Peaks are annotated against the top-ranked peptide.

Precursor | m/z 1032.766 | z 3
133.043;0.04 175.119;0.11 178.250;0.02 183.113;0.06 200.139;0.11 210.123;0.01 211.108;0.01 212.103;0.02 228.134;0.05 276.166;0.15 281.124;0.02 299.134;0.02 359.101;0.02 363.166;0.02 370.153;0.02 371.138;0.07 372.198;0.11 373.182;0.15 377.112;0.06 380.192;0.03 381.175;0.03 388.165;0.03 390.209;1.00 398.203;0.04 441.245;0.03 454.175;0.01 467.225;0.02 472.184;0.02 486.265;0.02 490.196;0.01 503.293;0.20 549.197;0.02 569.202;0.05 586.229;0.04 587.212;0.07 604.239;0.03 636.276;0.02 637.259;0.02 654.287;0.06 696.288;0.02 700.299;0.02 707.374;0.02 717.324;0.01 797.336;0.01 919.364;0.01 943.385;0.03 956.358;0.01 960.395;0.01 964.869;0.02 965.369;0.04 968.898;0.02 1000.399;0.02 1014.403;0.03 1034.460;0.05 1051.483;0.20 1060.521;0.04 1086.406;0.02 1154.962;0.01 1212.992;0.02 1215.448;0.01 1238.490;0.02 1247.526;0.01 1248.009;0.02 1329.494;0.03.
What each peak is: y3 390.209; y9 1051.483; y4 503.293; y2 276.166; y3-NH3 373.182; y1 175.119; y3-H2O 372.198; a2 200.139; b5-NH3 587.212; b3-NH3 371.138; y5 654.287; C[Carbamidomethyl]TD internal 377.112; y9-NH3 1034.460; b2 228.134; VPNS internal 398.203; immonium C(cam) 133.043; b5-H2O 586.229; b16-NH3++ 965.369; b17-H2O++ 1014.403; b8-NH3 943.385; b3 388.165; b5 604.239; b6-NH3 700.299; b16-H2O++ 964.869; PNS-H2O internal 281.124; y5-H2O 636.276; PNSVC[Trioxidation] internal 549.197; PNS internal 299.134; PN internal 212.103; y5-NH3 637.259; b21-H2O++ 1212.992; C[Carbamidomethyl]TD-H2O internal 359.101; b3-H2O 370.153; b4-NH3 472.184; y4-NH3 486.265; b2-NH3 211.108; C[Carbamidomethyl]TDI internal 490.196; b6 717.324; b2-H2O 210.123
First choice: QVC[Carbamidomethyl]TDINEC[Carbamidomethyl]ETGQHNC[Carbamidomethyl]VPNSVC[Trioxidation]INTR (weak)
Precursor neutral mass: 3095.276 Da

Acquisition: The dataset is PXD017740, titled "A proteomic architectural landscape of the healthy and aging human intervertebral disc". The sample material stems from Homo sapiens. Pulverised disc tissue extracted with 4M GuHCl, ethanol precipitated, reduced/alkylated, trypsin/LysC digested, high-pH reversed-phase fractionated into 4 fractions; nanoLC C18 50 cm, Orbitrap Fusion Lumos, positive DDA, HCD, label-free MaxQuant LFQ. Sample details: material: intervertebral disc; extract: 4M guanidine hydrochloride extract, tryptic peptides; fraction: high pH reversed-phase fraction 2. Proteins were digested with trypsin. Data were collected with HCD fragmentation on Orbitrap Fusion Lumos.